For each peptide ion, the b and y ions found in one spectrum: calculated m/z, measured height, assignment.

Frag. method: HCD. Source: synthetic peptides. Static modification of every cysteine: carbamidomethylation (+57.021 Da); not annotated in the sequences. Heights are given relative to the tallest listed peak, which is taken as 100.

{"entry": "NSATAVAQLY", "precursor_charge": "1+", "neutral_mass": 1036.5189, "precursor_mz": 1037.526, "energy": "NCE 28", "Mz": [182.081, 202.082, 273.119, 295.165, 374.167, 423.224, 445.204, 494.261, 544.273, 593.329, 615.310, 664.366, 743.368, 765.414, 836.451, 856.452], "I": [6, 10, 13, 10, 21, 11, 61, 8, 100, 7, 45, 4, 42, 3, 1, 52], "assignment": ["y1", "b2", "b3", "y2", "b4", "y3", "b5", "y4", "b6", "y5", "b7", "y6", "b8", "y7", "y8", "b9"]}

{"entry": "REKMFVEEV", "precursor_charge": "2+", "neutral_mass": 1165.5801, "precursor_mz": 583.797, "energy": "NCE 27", "Mz": [118.086, 247.129, 286.151, 376.171, 396.215, 414.246, 460.737, 475.240, 525.258, 545.286, 622.308, 692.355, 791.423, 920.466, 1049.508], "I": [15, 12, 4, 11, 9, 6, 39, 2, 100, 10, 4, 18, 59, 58, 11], "assignment": ["y1", "y2", "b2", "y3", "b6++", "b3", "b7++", "y4", "b8++", "b4", "y5", "b5", "b6", "b7", "b8"]}

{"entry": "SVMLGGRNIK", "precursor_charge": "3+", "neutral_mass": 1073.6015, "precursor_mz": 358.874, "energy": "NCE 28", "Mz": [147.113, 187.108, 260.197, 294.185, 322.696, 379.238, 444.758, 644.384, 757.468], "I": [56, 25, 19, 7, 8, 33, 45, 100, 40], "assignment": ["y1", "b2", "y2", "y5++", "y6++", "y7++", "y8++", "y6", "y7"]}

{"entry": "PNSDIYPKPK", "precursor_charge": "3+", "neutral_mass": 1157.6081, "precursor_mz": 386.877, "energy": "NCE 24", "Mz": [147.113, 212.103, 235.160, 244.166, 299.135, 316.692, 372.261, 373.234, 414.162, 430.747, 469.313, 474.263, 506.759, 527.246, 531.285, 632.377, 690.309, 745.461, 860.488, 915.457, 947.520], "I": [4, 12, 19, 65, 8, 5, 7, 1, 67, 1, 100, 5, 1, 56, 5, 14, 2, 3, 3, 1, 1], "assignment": ["y1", "b2", "y4++", "y2", "b3", "y5++", "y3", "y6++", "b4", "y7++", "y4", "y8++", "b9++", "b5", "y9++", "y5", "b6", "y6", "y7", "b8", "y8"]}

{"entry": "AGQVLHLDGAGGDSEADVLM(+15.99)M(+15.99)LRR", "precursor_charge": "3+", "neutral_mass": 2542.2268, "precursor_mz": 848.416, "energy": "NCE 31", "Mz": [129.066, 175.119, 257.124, 356.193, 469.277, 475.767, 596.291, 606.336, 676.837, 719.420, 834.447, 855.401, 912.914, 962.505, 969.456, 1037.986, 1094.528], "I": [12, 48, 100, 75, 37, 31, 16, 99, 34, 53, 47, 74, 62, 16, 66, 70, 34], "assignment": ["b2", "y1", "b3", "b4", "b5", "y7++", "b13++", "b6", "y11++", "b7", "b8", "y16++", "y17++", "b10", "y18++", "y19++", "y20++"]}

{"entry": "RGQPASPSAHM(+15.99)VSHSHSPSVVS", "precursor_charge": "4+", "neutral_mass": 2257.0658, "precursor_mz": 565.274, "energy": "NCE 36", "Mz": [106.050, 205.118, 220.124, 299.159, 342.188, 495.249, 510.278, 561.930, 568.767, 590.941, 597.310, 618.301, 623.292, 652.303, 730.347, 773.863, 781.395, 842.392, 852.432, 885.908, 989.491], "I": [75, 40, 17, 14, 46, 56, 37, 32, 59, 100, 47, 25, 17, 73, 15, 32, 18, 27, 53, 35, 16], "assignment": ["y1", "y2", "b4++", "b6++", "b3", "b10++", "b5", "b16+++", "b11++", "b17+++", "b6", "b12++", "b18+++", "b19+++", "b14++", "b15++", "b8", "b16++", "b9", "b17++", "b10"]}

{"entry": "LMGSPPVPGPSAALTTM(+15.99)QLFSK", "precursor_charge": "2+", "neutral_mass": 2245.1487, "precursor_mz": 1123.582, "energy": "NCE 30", "Mz": [147.113, 234.145, 245.132, 381.213, 389.185, 486.238, 494.297, 583.291, 622.356, 682.359, 769.391, 779.412, 782.906, 870.439, 929.493, 971.487, 1084.571, 1155.608, 1410.730, 1564.804, 1760.925], "I": [9, 15, 9, 28, 12, 10, 9, 7, 7, 100, 6, 7, 27, 7, 79, 14, 6, 8, 10, 81, 8], "assignment": ["y1", "y2", "b2", "y3", "b4", "b5", "y4", "b6", "y5", "b7", "y6", "b8", "y15++", "y7", "y18++", "y8", "y9", "y10", "y13", "y15", "y17"]}

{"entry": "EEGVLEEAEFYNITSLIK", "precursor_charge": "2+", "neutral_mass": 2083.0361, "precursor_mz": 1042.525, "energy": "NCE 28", "Mz": [147.113, 260.197, 316.114, 415.182, 460.313, 561.361, 657.309, 788.488, 951.551, 1098.619, 1227.662, 1298.699, 1427.742, 1556.784, 1669.868], "I": [27, 23, 45, 47, 31, 26, 22, 24, 54, 82, 60, 82, 80, 100, 59], "assignment": ["y1", "y2", "b3", "b4", "y4", "y5", "b6", "y7", "y8", "y9", "y10", "y11", "y12", "y13", "y14"]}

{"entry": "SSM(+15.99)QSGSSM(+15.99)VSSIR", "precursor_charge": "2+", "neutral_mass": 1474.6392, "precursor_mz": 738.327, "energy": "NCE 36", "Mz": [175.071, 175.119, 288.203, 322.107, 375.235, 450.165, 462.267, 470.232, 537.197, 561.336, 708.371, 795.403, 882.435, 939.456, 1026.488, 1154.547], "I": [13, 48, 11, 28, 41, 14, 85, 4, 8, 39, 16, 34, 29, 88, 100, 38], "assignment": ["b2", "y1", "y2", "b3", "y3", "b4", "y4", "y9++", "b5", "y5", "y6", "y7", "y8", "y9", "y10", "y11"]}

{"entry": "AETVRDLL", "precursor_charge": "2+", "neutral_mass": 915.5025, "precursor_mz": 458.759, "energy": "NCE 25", "Mz": [132.102, 201.087, 245.186, 302.135, 336.669, 358.719, 360.213, 393.211, 401.203, 423.240, 516.314, 557.304, 615.382, 672.331, 716.430, 785.415, 845.473], "I": [27, 45, 3, 5, 3, 5, 1, 3, 1, 1, 13, 6, 14, 7, 100, 31, 6], "assignment": ["y1", "b2", "y2", "b3", "b6++", "y6++", "y3", "b7++", "b4", "y7++", "y4", "b5", "y5", "b6", "y6", "b7", "y7"]}

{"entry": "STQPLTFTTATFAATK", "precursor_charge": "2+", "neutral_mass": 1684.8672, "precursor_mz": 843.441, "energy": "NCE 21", "Mz": [147.113, 189.087, 248.160, 317.146, 319.198, 390.235, 414.198, 527.282, 537.303, 628.330, 638.351, 685.372, 709.388, 749.401, 775.398, 810.436, 876.446, 911.483, 1058.552, 1159.599, 1272.683, 1369.736], "I": [6, 6, 5, 26, 6, 6, 7, 11, 4, 16, 7, 100, 9, 32, 7, 15, 3, 28, 32, 27, 5, 93], "assignment": ["y1", "b2", "y2", "b3", "y3", "y4", "b4", "b5", "y5", "b6", "y6", "y13++", "y7", "y14++", "b7", "y8", "b8", "y9", "y10", "y11", "y12", "y13"]}

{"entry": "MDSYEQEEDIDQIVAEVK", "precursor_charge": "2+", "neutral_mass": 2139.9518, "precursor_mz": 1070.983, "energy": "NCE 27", "Mz": [147.113, 246.181, 247.075, 334.107, 375.224, 446.261, 497.170, 545.329, 626.213, 658.413, 754.271, 786.472, 883.314, 901.499, 947.949, 1014.583, 1127.383, 1129.610, 1258.652, 1387.695, 1515.754, 1596.637, 1644.796], "I": [15, 42, 15, 25, 29, 100, 14, 81, 29, 28, 27, 31, 15, 82, 10, 39, 27, 87, 91, 83, 62, 10, 50], "assignment": ["y1", "y2", "b2", "b3", "y3", "y4", "b4", "y5", "b5", "y6", "b6", "y7", "b7", "y8", "y16++", "y9", "b9", "y10", "y11", "y12", "y13", "b13", "y14"]}

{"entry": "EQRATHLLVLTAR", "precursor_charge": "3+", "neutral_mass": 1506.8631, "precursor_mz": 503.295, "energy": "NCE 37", "Mz": [175.119, 246.156, 347.204, 362.180, 414.210, 418.722, 460.288, 475.264, 485.247, 559.356, 586.294, 672.440, 723.353, 785.524, 836.437], "I": [76, 8, 22, 62, 8, 34, 58, 9, 5, 100, 32, 86, 64, 22, 7], "assignment": ["y1", "y2", "y3", "b6++", "b3", "b7++", "y4", "b8++", "b4", "y5", "b5", "y6", "b6", "y7", "b7"]}